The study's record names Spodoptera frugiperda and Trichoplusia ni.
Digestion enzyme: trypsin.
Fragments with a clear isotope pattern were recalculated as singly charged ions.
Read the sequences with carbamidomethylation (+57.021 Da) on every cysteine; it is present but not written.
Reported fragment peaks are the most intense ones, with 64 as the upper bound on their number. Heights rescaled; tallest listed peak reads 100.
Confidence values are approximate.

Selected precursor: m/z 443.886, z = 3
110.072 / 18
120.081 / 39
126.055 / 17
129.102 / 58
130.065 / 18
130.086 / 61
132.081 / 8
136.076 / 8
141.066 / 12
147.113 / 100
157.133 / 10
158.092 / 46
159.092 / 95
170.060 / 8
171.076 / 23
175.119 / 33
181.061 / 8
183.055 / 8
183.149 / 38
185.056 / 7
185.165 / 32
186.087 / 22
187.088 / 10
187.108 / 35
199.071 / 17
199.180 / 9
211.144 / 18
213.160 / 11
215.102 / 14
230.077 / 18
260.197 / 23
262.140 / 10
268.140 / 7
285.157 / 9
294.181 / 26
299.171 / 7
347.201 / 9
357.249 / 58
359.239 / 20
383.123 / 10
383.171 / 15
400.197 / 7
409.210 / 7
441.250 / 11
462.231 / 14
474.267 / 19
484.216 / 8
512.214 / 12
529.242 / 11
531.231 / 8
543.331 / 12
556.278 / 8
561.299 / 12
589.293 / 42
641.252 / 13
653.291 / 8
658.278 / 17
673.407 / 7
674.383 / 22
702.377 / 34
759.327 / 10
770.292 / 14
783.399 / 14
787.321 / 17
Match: QRDEEEWPLK, probability 99%
Modifications: none
Elemental formula: C58H88N16O20
Calculated monoisotopic mass: 1328.6361 Da
Share of listed intensity explained: 40%
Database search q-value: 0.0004
Peaks accounted for:
* 129.102 = y1-H2O
* 130.086 = y1-NH3
* 147.113 = y1
* 159.092 = immonium W
* 260.197 = y2
* 268.140 = b2-NH3
* 357.249 = y3
* 383.171 = b3-NH3
* 400.197 = b3
* 512.214 = b4-NH3
* 543.331 = y4
* 641.252 = b5-NH3
* 658.278 = b5
* 759.327 = a6
* 770.292 = b6-NH3
* 783.399 = y6-H2O
* 787.321 = b6